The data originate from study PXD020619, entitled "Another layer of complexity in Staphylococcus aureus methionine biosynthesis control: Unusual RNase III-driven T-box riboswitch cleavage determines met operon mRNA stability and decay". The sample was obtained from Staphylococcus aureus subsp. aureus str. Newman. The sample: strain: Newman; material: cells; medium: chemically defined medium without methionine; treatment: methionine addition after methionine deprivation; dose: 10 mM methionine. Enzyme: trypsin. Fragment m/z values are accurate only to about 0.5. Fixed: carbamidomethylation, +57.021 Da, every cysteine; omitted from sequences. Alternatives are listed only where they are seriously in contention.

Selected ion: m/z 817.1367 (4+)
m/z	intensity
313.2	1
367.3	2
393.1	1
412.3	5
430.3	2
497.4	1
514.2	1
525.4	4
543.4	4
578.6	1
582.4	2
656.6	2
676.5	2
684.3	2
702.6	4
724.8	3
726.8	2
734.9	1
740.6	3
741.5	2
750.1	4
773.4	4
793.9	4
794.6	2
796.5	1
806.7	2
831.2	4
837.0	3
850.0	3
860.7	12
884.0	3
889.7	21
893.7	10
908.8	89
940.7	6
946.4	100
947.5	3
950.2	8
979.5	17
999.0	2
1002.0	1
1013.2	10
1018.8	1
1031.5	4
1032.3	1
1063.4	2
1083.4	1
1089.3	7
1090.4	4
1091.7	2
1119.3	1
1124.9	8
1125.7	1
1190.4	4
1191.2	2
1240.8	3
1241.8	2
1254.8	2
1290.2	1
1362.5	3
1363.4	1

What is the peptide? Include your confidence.
#1 TGATVIGSAEMADYLSSYHGVENVHGMNIGGK: firm

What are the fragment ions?
b5-H2O 412.3
b6-H2O 525.4
b6 543.4
b7-H2O 582.4
y14²⁺ 724.8
y21³⁺ 750.1
y22³⁺ 793.9
y15²⁺ 806.7
y23³⁺ 837.0
y16²⁺ 850.0
y24³⁺ 860.7
y25³⁺ 889.7
y17²⁺ 893.7
y26³⁺ 908.8
y27³⁺ 946.4
y18²⁺ 950.2
y28³⁺ 979.5
y29³⁺ 1013.2
y19²⁺ 1031.5
y21²⁺ 1124.9
y22²⁺ 1190.4

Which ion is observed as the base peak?
Ion: y27³⁺. m/z: 946.4. Corresponds to the last 27 residues (IGSAEMADYLSSYHGVENVHGMNIGGK), charge 3+.

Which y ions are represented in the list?
y14, y15, y16, y17, y18, y19, y21, y22, y23, y24, y25, y26, y27, y28 and y29.

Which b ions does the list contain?
b6.

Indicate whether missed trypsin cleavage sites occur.
The peptide contains none.